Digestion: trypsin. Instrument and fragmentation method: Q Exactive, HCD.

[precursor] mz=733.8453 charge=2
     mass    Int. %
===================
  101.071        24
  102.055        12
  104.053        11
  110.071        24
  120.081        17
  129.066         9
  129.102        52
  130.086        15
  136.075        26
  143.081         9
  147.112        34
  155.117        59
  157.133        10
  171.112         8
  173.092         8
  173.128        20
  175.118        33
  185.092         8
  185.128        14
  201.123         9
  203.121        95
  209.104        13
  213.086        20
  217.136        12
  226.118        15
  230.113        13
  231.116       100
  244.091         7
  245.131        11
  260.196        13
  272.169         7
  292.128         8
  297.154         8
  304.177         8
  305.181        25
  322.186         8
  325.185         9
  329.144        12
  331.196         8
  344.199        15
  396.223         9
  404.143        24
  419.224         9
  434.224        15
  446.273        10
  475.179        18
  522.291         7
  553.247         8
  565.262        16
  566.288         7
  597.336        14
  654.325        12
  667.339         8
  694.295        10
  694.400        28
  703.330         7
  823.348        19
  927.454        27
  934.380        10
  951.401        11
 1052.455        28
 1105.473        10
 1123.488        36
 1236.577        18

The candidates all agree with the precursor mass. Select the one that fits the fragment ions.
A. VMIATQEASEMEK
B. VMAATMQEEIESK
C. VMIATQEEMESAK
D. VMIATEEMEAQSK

C (VMIATQEEMESAK). Ion matches (b and y): 9 for A, 3 for B, 11 for C and 8 for D.

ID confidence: 99%
Peak labels: y1 147.11; y3 305.18; y4 434.22; y5 565.26; y7 823.35; y8 951.40; y9 1052.46; y10 1123.49; y11 1236.58; b2 231.12; b3 344.20; y1-H2O 129.10; y1-NH3 130.09; y2-NH3 201.12; y8-NH3 934.38; y10-H2O 1105.47; y10-H2O++ 553.25; a2 203.12; internal-IA-CO 157.13; internal-AT 173.09; internal-IA 185.13; internal-MI-CO 217.14; internal-TQ 230.11; internal-MI 245.13; imm. Q 101.07; imm. E 102.06; imm. M 104.05